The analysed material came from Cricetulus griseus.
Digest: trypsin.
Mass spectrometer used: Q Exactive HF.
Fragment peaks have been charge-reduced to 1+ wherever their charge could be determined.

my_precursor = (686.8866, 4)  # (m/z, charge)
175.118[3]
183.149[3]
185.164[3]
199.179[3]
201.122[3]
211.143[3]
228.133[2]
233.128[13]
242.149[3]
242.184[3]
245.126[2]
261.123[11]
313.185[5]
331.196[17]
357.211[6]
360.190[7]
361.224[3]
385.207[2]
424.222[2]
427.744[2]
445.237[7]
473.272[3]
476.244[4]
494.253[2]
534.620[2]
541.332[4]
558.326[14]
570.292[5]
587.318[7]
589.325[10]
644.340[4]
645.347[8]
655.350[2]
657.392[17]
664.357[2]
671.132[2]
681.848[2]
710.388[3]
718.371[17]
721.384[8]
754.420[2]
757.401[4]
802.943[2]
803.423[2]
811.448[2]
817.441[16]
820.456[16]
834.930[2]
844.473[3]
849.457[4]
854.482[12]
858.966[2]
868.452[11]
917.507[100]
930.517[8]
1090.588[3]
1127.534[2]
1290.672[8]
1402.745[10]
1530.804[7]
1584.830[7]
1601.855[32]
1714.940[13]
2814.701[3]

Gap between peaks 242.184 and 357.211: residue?
The gap comes to 115.027. The residue that fits is aspartate (D), residue mass 115.027.

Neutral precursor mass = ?
It comes to 2743.517 Da, via (m/z − 1.00728) × 4.

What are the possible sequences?
1. LKDIASEFKEQLQALIPYVLNPSK | very high, 99%

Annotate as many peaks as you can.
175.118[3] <?>
183.149[3] <internal-IP-CO>
185.164[3] <?>
199.179[3] <?>
201.122[3] <?>
211.143[3] <internal-IP>
228.133[2] <internal-LN>
233.128[13] <internal-PY-CO>
242.149[3] <internal-QL>
242.184[3] <b2>
245.126[2] <?>
261.123[11] <internal-PY>
313.185[5] <y3-H2O>
331.196[17] <y3>
357.211[6] <b3>
360.190[7] <internal-PYV>
361.224[3] <?>
385.207[2] <?>
424.222[2] <?>
427.744[2] <?>
445.237[7] <y4>
473.272[3] <internal-IPYV>
476.244[4] <?>
494.253[2] <?>
534.620[2] <b14(3+)>
541.332[4] <b5>
558.326[14] <y5>
570.292[5] <?>
587.318[7] <internal-PYVLN>
589.325[10] <?>
644.340[4] <?>
645.347[8] <b11(2+)>
655.350[2] <?>
657.392[17] <y6>
664.357[2] <?>
671.132[2] <?>
681.848[2] <?>
710.388[3] <?>
718.371[17] <?>
721.384[8] <?>
754.420[2] <?>
757.401[4] <b7>
802.943[2] <?>
803.423[2] <y7-NH3>
811.448[2] <?>
817.441[16] <?>
820.456[16] <y7>
834.930[2] <?>
844.473[3] <?>
849.457[4] <b15-NH3(2+)>
854.482[12] <?>
858.966[2] <?>
868.452[11] <?>
917.507[100] <y8>
930.517[8] <?>
1090.588[3] <?>
1127.534[2] <?>
1290.672[8] <?>
1402.745[10] <b12>
1530.804[7] <b13>
1584.830[7] <b14-NH3>
1601.855[32] <b14>
1714.940[13] <b15>
2814.701[3] <?>

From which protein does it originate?
Atlastin GTPase 3 (Atl3, A0A8C2QK54), residues 281 to 304; the same sequence is also encoded elsewhere (other genes: 2).

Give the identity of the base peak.
Identity of m/z 917.507: y8 - the last 8 residues (PYVLNPSK), charge 1+.

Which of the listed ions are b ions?
b2, b3, b5, b7, b11, b12, b13, b14 and b15.